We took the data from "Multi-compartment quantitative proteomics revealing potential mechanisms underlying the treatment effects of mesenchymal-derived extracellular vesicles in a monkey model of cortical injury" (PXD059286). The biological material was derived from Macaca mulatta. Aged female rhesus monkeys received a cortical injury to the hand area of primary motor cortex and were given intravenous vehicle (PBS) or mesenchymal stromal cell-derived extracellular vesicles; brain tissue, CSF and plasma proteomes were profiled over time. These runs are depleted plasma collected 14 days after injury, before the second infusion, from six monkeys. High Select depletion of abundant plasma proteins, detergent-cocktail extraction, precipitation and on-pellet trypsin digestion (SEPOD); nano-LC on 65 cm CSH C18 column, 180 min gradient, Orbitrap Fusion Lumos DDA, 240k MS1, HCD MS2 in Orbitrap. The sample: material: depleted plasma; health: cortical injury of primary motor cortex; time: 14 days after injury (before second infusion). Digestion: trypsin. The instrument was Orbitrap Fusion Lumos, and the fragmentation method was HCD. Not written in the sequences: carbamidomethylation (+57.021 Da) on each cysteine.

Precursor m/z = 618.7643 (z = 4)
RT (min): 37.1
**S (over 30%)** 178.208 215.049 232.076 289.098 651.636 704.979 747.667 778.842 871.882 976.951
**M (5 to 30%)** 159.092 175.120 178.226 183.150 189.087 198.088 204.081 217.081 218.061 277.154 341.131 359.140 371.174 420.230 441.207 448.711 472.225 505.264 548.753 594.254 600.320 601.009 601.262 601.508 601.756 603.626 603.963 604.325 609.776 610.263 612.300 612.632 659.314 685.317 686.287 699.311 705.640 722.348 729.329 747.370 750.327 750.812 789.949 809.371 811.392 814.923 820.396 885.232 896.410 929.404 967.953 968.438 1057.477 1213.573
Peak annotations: y1 +R 175.12, y4 +CVC 594.25, y5 +K 722.35, y7 +SS 896.41, y7²⁺ 448.71, y9²⁺ +AE 548.75, y11²⁺ +CD 686.29, y12²⁺ +K 750.33, y13²⁺ +G 778.84, y14²⁺ +W 871.88, y16²⁺ +PL 976.95, y16³⁺ 651.64, y17³⁺ +C 704.98, y19³⁺ +GA 747.67, y20⁴⁺ +C 601.01, b2 +AC 232.08, b3 +G 289.10, y16-H2O²⁺ 967.95, y16-NH3²⁺ 968.44, a2 204.08, ES-CO internal 189.09, ES internal 217.08, CG internal 218.06, imm(W) 159.09, y20⁴⁺ isotope 601.26, y20⁴⁺ 2nd isotope 601.51, y20⁴⁺ 3rd isotope 601.76
Putative IDs:
* ACGACPLWGKCDAESSKCVCR (prob. 99%)
Mods: only the fixed ones
Elemental formula: C98H158N32O33S5
Calculated monoisotopic mass: 2471.0273 Da
Share of listed intensity explained: 59%
Cleavages seen: 14 of 20
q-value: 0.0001
Observed mass: 2471.028 Da
Stretches of unproven order: P6-L7, C11-D12, A13-E14, C18-C20